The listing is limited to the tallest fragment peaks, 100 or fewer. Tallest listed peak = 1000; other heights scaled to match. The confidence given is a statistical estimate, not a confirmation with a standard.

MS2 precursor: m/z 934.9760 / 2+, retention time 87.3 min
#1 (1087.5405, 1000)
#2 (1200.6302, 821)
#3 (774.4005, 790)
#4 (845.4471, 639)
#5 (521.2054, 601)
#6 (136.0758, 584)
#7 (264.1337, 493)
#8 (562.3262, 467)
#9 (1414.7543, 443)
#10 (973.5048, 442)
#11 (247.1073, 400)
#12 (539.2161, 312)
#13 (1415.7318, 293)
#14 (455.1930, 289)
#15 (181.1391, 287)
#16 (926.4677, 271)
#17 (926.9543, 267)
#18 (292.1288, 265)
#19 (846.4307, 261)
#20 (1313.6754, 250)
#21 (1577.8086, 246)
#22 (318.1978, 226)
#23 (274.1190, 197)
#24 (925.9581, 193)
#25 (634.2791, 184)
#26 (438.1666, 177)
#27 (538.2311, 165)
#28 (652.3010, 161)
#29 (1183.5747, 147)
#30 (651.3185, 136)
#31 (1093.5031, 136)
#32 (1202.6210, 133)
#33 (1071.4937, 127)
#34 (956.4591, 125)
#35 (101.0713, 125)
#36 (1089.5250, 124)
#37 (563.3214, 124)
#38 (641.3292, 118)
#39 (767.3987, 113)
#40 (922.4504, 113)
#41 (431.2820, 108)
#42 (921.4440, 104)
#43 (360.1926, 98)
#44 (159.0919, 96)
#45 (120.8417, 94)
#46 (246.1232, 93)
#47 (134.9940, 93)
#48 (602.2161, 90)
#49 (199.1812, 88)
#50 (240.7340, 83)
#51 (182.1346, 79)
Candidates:
1. QYYTLLNQAPDMLHR[Label:13C(6)] [0.99]
Mods: a heavy SILAC label on R15
Precursor error: +1.5 ppm
Share of listed intensity explained: 65%
Bonds covered: 11 of 14
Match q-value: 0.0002
Precursor neutral mass: 1867.937 Da
Residues whose order the peaks leave open: Q1-Y2, T4-L5, P10-D11
Fragment annotation: 181.1391 [y1], 318.1978 [y2], 431.2820 [y3], 562.3262 [y4], 774.4005 [y6], 845.4471 [y7], 973.5048 [y8], 1087.5405 [y9], 1200.6302 [y10], 1414.7543 [y12], 1577.8086 [y13], 292.1288 [b2], 455.1930 [b3], 274.1190 [b2-H2O], 438.1666 [b3-NH3], 538.2311 [b4-H2O], 539.2161 [b4-NH3], 651.3185 [b5-H2O], 652.3010 [b5-NH3], 101.0713 [a1], 264.1337 [a2], 926.4677 [prec-NH3++], 136.0758 [imm(Y)]

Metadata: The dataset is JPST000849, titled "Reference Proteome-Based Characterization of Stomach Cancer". The sample comes from Homo sapiens. The sample: strain: SNU-1; material: cells; health: stomach cancer; fraction: fraction 7. Protease used: trypsin. The measurements used Q Exactive as the mass spectrometer and HCD for fragmentation.